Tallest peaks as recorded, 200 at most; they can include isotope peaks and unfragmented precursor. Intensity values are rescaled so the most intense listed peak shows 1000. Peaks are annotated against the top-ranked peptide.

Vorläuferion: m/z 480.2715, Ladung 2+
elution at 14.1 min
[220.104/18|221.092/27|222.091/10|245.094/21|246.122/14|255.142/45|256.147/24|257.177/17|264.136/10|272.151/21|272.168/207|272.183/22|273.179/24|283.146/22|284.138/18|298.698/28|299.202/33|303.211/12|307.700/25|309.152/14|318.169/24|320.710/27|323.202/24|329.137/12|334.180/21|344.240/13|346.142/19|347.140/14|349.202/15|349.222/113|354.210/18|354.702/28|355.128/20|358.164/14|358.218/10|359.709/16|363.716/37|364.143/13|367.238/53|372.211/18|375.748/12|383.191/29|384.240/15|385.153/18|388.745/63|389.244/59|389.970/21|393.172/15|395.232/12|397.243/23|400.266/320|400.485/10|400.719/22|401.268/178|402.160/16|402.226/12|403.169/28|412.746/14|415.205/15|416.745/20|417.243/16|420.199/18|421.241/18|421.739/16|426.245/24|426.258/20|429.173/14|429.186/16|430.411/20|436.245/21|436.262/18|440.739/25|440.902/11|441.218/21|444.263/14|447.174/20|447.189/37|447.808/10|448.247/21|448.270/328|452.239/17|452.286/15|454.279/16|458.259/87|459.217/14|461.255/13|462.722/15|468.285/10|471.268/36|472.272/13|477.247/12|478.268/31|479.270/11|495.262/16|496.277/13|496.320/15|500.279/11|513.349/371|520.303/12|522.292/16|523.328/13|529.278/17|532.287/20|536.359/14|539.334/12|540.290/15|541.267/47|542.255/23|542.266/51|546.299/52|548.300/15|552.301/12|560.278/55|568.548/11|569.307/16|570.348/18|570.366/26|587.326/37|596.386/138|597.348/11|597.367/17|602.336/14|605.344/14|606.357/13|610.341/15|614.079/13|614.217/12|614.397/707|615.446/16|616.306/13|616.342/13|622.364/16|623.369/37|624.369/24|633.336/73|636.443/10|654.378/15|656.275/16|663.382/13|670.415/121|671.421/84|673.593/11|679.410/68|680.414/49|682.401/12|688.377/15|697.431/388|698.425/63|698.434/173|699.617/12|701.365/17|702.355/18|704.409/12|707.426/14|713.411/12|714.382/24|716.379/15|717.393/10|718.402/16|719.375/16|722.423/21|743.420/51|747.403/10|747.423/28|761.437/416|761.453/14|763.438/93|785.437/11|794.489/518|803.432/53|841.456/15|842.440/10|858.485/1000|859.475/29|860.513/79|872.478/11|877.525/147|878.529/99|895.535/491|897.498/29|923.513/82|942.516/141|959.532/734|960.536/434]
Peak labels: {"272.168": "y2", "400.266": "y3", "513.349": "y4", "257.177": "y4++", "614.397": "y5", "307.700": "y5++", "761.437": "y6", "858.485": "y7", "346.142": "b3", "447.189": "b4", "560.278": "b5", "255.142": "y2-NH3", "496.320": "y4-NH3", "596.386": "y5-H2O", "597.367": "y5-NH3", "298.698": "y5-H2O++", "697.431": "y6-CH4SO", "743.420": "y6-H2O", "372.211": "y6-H2O++", "794.489": "y7-CH4SO", "841.456": "y7-NH3", "383.191": "b4-CH4SO", "496.277": "b5-CH4SO", "542.266": "b5-H2O", "624.369": "b6-CH4SO", "448.270": "precursor-CH4SO++", "471.268": "precursor-H2O++", "959.532": "precursor", "245.094": "int. PM(ox)", "401.268": "y3 M+1", "698.434": "y6-CH4SO M+1", "960.536": "precursor M+1"}
Match: TPM(ox)TLKPR
Confidence: firm
Chemical formula: C41H74N12O12S
Backbone bonds with an ion: 6 of 7
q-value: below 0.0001
Observed mass: 958.528 Da
Residues whose order the peaks leave open: P7-R8

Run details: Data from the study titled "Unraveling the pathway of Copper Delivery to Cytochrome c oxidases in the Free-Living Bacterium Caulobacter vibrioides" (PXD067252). Organism(s): Caulobacter vibrioides NA1000. Sample conditions: strain: NA1000; material: whole cells. enzyme=trypsin. The instrument in this experiment was timsTOF Pro.